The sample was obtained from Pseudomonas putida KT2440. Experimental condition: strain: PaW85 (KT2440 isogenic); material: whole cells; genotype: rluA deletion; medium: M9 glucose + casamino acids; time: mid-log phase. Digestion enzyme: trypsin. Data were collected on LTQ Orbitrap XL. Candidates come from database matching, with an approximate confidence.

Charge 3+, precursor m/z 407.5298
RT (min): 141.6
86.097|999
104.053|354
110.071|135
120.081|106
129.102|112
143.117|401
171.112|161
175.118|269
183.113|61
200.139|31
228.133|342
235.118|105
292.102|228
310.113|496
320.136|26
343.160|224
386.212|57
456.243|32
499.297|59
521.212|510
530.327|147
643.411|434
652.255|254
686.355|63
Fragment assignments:
y1: 175.12
y4: 521.21
y5: 652.26
b2: 228.13
b3: 343.16
b4: 456.24
a2: 200.14
imm(L/I): 86.10
imm(M): 104.05
Rank 1: NLDLIMGC(cam)ER
Match confidence: confident
Modified residues: carbamidomethylation on C8
Chemical formula: C49H85N15O17S2
Monoisotopic mass: 1219.5689 Da
Precursor mass error: -1.1 ppm
Explained intensity: 54%
Bonds covered: 6 of 9
Protein's organism: Pseudomonas putida
Observed mass: 1219.568 Da
Residues the ladder does not order: N1-L2, G7-E9